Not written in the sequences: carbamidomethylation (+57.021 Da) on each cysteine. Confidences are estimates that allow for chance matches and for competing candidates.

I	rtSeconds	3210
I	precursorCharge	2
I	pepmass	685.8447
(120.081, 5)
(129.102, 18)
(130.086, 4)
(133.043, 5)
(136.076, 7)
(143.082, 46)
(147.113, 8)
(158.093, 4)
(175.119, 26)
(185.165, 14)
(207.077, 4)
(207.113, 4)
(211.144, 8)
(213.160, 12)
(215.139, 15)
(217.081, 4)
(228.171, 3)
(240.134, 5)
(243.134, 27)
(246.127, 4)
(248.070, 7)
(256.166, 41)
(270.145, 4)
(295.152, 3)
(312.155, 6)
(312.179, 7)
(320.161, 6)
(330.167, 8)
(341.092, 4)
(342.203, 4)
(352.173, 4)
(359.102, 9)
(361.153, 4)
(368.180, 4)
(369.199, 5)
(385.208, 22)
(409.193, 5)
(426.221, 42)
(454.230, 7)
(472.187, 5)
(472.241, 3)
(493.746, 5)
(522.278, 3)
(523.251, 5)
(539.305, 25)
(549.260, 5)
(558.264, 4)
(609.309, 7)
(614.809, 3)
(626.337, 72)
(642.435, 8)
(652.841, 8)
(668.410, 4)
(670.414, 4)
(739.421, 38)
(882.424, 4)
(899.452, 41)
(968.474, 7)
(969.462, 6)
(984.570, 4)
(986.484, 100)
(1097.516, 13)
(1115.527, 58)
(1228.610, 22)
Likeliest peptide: (carb)-VLESCLSLGGHR
Chance of being right: 0.99
Close rivals: none
Mods: carbamylation on the N-terminus
Elemental formula: C56H95N19O19S
Calculated monoisotopic mass: 1369.6772 Da
Precursor mass error: -1.7 ppm
From protein: WD repeat-containing protein 91 (WDR91, A4D1P6)
Protein positions: 700-711
Measured neutral mass: 1369.675 Da
Assigned peaks:
Imm-C(cam): 133.043
b1: 143.082
y1-NH3: 158.093
y1: 175.119
int LE-CO: 215.139
int ES: 217.081
a2: 228.171
int LE: 243.134
int SC: 248.070
b2: 256.166
y2-NH3: 295.152
int LES-H2O: 312.155
y2: 312.179
int LES: 330.167
y3-NH3: 352.173
int SCL: 361.153
y3: 369.199
b3: 385.208
y4-NH3: 409.193
y4: 426.221
b4-H2O: 454.230
b4: 472.241
y9^2: 493.746
y5-NH3: 522.278
y5: 539.305
y10-H2O^2: 549.260
y10^2: 558.264
y6-NH3: 609.309
y11^2: 614.809
y6: 626.337
y7: 739.421
y8-NH3: 882.424
y8: 899.452
y9-H2O: 968.474
y9-NH3: 969.462
y9: 986.484
y10-H2O: 1097.516
y10: 1115.527
y11: 1228.610

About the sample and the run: Sample organism: Homo sapiens. Experimental condition: clinical group: histologically normal; time: adult; material: monocytes; extract: basic reversed-phase peptide fractionation; method: basic reversed-phase fractionation, LTQ Orbitrap Elite; fraction: 24. Proteins were proteolysed with trypsin. Which fragmentation method? HCD.